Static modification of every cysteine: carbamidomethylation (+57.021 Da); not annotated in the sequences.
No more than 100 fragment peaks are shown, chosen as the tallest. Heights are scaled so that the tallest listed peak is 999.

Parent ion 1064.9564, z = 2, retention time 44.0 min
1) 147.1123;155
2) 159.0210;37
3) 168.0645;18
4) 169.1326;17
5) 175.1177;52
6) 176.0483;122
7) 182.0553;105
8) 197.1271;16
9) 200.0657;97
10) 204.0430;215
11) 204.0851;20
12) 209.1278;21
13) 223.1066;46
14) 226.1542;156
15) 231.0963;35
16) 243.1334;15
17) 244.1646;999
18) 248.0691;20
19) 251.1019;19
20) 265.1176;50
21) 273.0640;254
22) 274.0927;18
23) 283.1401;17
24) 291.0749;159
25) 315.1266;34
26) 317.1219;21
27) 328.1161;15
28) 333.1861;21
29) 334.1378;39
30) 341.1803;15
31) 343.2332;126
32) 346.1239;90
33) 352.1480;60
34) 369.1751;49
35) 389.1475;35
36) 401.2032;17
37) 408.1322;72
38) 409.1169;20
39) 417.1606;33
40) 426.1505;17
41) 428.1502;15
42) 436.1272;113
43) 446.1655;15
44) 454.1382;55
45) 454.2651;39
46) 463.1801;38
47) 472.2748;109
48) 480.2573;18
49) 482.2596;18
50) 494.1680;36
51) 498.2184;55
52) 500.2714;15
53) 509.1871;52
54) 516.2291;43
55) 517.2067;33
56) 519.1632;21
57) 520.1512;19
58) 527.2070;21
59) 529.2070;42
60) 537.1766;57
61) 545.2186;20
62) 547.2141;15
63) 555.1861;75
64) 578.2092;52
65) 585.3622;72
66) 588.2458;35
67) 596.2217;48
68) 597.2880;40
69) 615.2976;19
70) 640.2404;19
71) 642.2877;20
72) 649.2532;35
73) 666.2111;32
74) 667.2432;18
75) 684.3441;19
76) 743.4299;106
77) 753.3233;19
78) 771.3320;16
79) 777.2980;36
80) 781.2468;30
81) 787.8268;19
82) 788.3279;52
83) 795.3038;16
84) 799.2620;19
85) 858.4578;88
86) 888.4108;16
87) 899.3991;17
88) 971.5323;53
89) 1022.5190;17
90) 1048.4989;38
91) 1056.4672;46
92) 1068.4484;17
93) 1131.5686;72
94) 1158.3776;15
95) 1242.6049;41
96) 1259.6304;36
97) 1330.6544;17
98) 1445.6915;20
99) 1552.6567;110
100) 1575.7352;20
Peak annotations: 147.1123 = y1, 169.1326 = internal VP-28, 176.0483 = a1, 197.1271 = internal VP, 204.0430 = b1, 223.1066 = internal SY-28, 226.1542 = y2-18, 231.0963 = internal TE, 243.1334 = internal IE, 244.1646 = y2, 251.1019 = internal SY, 265.1176 = internal YT, 273.0640 = b2-18, 291.0749 = b2, 315.1266 = internal DAQ, 334.1378 = internal SYT-18, 343.2332 = y3, 346.1239 = internal TED, 352.1480 = internal SYT, 389.1475 = internal CID, 401.2032 = internal GTIE, 417.1606 = internal TEDA, 436.1272 = b3-18, 454.1382 = b3, 454.2651 = y4-18, 472.2748 = y4, 509.1871 = internal YTED, 517.2067 = internal QCID, 537.1766 = b4-18, 555.1861 = b4, 585.3622 = y5, 666.2111 = b5-18, 743.4299 = y7, 781.2468 = b6-18, 799.2620 = b6, 858.4578 = y8, 971.5323 = y9, 1131.5686 = y10, 1158.3776 = b9, 1242.6049 = y11-17, 1259.6304 = y11, 1330.6544 = y12, 1445.6915 = y13
Putative IDs: {"[Carbamyl]-CSYTEDAQCIDGTIEVPK": "90%"}
Mods: carbamylation on the N-terminus; Elemental formula: C87H137N23O35S2; Calculated monoisotopic mass: 2127.9089 Da; Intensity explained: 68%; Bond coverage: 16 of 17; Source protein: Beta-2-glycoprotein 1 (APOH, P02749); Protein positions: 307-324; Taxon: Homo sapiens; Measured neutral mass: 2127.898 Da

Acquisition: The sample analysed here came from Homo sapiens. Conditions of this sample: material: lung tissue; clinical group: lung squamous cell carcinoma tumor; method: label-free LC-MS/MS, Q Exactive, basic reversed-phase fractionation; fraction: bRPLC fraction 03. Enzyme: trypsin. For these spectra the fragmentation method was HCD.